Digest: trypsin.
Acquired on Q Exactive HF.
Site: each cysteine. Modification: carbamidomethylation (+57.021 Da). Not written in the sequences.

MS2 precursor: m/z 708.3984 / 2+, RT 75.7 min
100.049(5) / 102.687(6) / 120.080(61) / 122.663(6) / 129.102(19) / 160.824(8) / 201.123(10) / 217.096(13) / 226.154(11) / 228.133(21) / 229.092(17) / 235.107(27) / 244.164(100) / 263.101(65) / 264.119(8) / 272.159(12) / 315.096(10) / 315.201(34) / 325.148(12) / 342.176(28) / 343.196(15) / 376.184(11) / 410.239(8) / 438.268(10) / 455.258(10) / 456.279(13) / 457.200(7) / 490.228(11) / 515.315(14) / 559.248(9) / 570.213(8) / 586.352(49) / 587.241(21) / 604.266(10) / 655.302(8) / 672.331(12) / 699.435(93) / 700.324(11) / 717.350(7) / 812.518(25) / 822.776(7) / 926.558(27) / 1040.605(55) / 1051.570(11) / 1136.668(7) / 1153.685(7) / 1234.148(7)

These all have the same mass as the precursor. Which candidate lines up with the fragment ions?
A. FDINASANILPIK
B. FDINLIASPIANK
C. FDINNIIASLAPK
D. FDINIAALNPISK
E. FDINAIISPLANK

C = FDINNIIASLAPK. Ion types: b and y; matched: 6 for A, 6 for B, 14 for C, 6 for D and 6 for E.

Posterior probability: 99%
Annotated peaks:
120.080 → imm F
129.102 → y1-H2O
201.123 → internal SL
226.154 → y2-H2O
228.133 → internal IN
229.092 → internal NN
235.107 → a2
244.164 → y2
263.101 → b2
272.159 → internal IAS
315.201 → y3
342.176 → internal INN
343.196 → internal ASLA
376.184 → b3
455.258 → internal INNI
457.200 → internal DINN
490.228 → b4
515.315 → y5
586.352 → y6
587.241 → b5-NH3
604.266 → b5
699.435 → y7
700.324 → b6-NH3
717.350 → b6
812.518 → y8
926.558 → y9
1040.605 → y10
1136.668 → y11-NH3
1153.685 → y11